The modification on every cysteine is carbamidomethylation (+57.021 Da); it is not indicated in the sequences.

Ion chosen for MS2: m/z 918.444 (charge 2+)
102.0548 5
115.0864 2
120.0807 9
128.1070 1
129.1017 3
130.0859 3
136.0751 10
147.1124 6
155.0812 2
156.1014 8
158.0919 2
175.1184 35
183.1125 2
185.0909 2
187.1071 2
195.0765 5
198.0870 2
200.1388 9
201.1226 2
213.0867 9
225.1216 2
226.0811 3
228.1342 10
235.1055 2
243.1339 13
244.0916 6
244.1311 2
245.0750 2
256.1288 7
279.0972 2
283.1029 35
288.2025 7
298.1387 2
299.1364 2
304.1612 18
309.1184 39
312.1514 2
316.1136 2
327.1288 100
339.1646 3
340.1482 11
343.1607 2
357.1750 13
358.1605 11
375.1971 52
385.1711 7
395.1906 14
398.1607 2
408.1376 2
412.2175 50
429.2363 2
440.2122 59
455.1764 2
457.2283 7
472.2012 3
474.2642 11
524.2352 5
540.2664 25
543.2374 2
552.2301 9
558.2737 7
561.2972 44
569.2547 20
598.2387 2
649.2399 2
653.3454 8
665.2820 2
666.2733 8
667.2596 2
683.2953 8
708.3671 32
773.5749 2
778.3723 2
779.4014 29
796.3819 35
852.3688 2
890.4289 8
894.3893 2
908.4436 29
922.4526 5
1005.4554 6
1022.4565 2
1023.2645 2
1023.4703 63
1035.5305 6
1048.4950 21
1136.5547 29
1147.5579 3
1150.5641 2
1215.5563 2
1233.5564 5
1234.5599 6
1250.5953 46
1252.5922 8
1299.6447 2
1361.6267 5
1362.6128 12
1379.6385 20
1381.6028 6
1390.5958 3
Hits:
#1 QTNLENLDQ(+0.98)AFSVAER (99%)
Modified residues: deamidation on Q9 | Formula: C77H122N22O30 | Calculated monoisotopic mass: 1834.8697 Da | Explained intensity: 66% | Bonds covered: 12 of 15 | From protein: Plectin (PLEC, Q15149) | Organism: Homo sapiens
Assigned peaks:
102.05 imm(E)
120.08 imm(F)
158.09 y1-NH3
175.12 y1
187.11 int(SV)
200.14 int(NL-CO)
213.09 b2-NH3
225.12 int(LE-H2O)
226.08 int(EN-H2O)
228.13 int(NL)
235.11 int(FS)
243.13 int(LE)
244.09 int(EN)
245.08 int(DQ(+0.98))
304.16 y2
316.11 int(DQ(+0.98)A)
327.13 b3-NH3
339.16 int(NLE-H2O)
343.16 int(NLD)
357.18 int(NLE)
358.16 int(LDQ(+0.98))
375.20 y3
440.21 b4-NH3
472.20 int(ENLD)
474.26 y4
561.30 y5
569.25 b5-NH3
683.30 b6-NH3
708.37 y6
779.40 y7
796.38 b7-NH3
890.43 y8-H2O
908.44 y8
1005.46 y9-H2O
1023.47 y9
1136.55 y10
1250.60 y11
1361.63 y12-H2O
1362.61 b12
1379.64 y12

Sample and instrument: The sample was prepared from Homo sapiens. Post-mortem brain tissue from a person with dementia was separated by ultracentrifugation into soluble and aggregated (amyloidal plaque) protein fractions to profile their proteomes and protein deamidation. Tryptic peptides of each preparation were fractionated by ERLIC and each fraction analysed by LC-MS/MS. Recorded for this sample: run type: fraction series; material: post-mortem brain tissue; clinical group: dementia; fraction: ERLIC fraction 13. Digest: trypsin. The technique used to fragment the peptides was HCD.